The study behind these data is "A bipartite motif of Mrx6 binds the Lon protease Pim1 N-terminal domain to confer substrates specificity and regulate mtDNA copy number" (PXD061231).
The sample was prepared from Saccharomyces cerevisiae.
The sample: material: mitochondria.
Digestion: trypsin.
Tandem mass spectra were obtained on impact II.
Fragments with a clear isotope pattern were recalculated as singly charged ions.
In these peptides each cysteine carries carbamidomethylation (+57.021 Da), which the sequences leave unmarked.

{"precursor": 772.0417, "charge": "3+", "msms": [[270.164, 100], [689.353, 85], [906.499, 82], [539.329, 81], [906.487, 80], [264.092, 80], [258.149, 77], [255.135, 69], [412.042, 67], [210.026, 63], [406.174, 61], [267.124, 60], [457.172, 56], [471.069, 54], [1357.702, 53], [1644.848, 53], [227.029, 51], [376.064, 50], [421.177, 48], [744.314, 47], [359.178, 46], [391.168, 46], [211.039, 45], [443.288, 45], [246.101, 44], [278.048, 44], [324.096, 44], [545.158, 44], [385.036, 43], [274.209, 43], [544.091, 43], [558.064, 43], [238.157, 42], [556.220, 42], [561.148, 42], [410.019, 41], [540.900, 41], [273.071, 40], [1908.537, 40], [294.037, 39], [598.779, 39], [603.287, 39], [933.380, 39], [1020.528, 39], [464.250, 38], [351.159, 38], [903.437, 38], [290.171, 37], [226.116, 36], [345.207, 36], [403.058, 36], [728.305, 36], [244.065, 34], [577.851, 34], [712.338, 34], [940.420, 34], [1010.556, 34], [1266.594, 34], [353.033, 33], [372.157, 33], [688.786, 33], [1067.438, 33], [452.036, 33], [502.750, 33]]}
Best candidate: MYNFDPAVENINPEYLEKK
Chance of being right: 60%
Could also be: anything else (confidence 40%)
Fragment annotation:
- b4, 556.220
- y7, 906.487
- y8, 1020.528
- b9, 1067.438